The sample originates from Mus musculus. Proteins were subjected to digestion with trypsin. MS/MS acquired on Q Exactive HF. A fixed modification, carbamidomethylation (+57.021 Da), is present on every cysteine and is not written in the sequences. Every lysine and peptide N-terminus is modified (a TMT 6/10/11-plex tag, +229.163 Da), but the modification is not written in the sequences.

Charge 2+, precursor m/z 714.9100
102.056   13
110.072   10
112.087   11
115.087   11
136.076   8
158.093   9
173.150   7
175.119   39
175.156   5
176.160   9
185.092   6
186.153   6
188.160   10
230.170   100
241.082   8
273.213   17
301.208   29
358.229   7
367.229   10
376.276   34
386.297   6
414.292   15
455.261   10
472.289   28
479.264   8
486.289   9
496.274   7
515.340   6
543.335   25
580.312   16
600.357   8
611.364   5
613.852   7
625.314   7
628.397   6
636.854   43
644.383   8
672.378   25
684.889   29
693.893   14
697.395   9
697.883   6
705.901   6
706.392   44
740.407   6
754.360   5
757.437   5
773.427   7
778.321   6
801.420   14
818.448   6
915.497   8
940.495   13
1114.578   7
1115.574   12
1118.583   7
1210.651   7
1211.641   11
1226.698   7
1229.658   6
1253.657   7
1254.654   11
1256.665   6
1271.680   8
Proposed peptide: ALEEERPSLR
P(correct): 99%
Modifications: only the fixed ones
Formula: C58[13C]4H106N17[15N]O20
Calculated monoisotopic mass: 1427.7935 Da
Precursor mass error: +8.3 ppm
Share of listed intensity explained: 52%
Cleavages seen: 7 of 9
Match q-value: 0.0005
Species: Mus musculus
Precursor neutral mass: 1427.805 Da
Assignments: 102.056 -> immonium E, 112.087 -> immonium R-NH3, 158.093 -> y1-NH3, 175.119 -> y1, 230.170 -> tag ion, 273.213 -> a1, 301.208 -> b1, 386.297 -> a2, 414.292 -> b2, 455.261 -> y4-NH3, 472.289 -> y4, 479.264 -> b6++, 515.340 -> a3, 543.335 -> b3, 611.364 -> y5-NH3, 644.383 -> a4, 672.378 -> b4, 705.901 -> precursor-H2O++, 706.392 -> precursor-NH3++, 740.407 -> y6-NH3, 757.437 -> y6, 773.427 -> a5, 801.420 -> b5, 940.495 -> b6-NH3